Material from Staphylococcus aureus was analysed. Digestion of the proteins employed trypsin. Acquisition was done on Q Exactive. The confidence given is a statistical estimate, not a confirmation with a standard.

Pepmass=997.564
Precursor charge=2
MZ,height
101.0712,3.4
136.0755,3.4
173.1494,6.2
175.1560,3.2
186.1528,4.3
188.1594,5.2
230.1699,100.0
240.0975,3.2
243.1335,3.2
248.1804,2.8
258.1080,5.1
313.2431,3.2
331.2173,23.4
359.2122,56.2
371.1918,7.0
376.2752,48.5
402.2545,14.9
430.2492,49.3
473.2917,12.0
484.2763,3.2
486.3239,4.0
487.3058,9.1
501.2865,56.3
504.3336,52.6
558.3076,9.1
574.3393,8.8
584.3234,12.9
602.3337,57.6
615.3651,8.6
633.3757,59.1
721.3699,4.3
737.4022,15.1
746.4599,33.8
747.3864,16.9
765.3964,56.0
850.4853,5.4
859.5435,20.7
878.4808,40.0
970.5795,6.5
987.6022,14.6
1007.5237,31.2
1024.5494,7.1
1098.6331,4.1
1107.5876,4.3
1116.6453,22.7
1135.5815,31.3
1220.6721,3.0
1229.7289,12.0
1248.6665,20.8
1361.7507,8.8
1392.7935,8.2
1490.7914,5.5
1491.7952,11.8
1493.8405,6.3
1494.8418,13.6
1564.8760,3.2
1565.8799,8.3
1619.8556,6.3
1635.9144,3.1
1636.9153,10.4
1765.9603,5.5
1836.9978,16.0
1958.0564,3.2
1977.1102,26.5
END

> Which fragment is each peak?
ion	m/z
imm(Q)	101.0712
imm(Y)	136.0755
cleaved tag	230.1699
int. EQ-18	240.0975
int. IE	243.1335
int. EQ	258.1080
a1	331.2173
b1	359.2122
int. IEQ	371.1918
y1	376.2752
a2	402.2545
b2	430.2492
a3	473.2917
int. IEQL	484.2763
y2-18	486.3239
y2-17	487.3058
b3	501.2865
y2	504.3336
a4	574.3393
b4-18	584.3234
b4	602.3337
y8^2+	615.3651
y3	633.3757
a5	737.4022
y4	746.4599
b5-18	747.3864
b5	765.3964
a6	850.4853
y5	859.5435
b6	878.4808
y6-17	970.5795
y6	987.6022
b7	1007.5237
y7-18	1098.6331
a8	1107.5876
y7	1116.6453
b8	1135.5815
a9	1220.6721
y8	1229.7289
b9	1248.6665
b10	1361.7507
y9	1392.7935
b11	1490.7914
y10	1493.8405
y11	1564.8760
y12	1635.9144

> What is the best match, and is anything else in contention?
(tmt)-EAATYIEQLIEQK(tmt)
Confidence in the match: very high
Not ruled out: none

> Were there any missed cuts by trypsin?
There are none.

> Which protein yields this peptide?
Segregation and condensation protein B (scpB, P60218), residues 63 to 75.

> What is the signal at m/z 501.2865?
That's b3 at m/z 501.2865, in other words the first 3 residues (EAA), charge 1+.

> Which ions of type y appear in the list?
y1, y2, y3, y4, y5, y6, y7, y8, y9, y10, y11 and y12.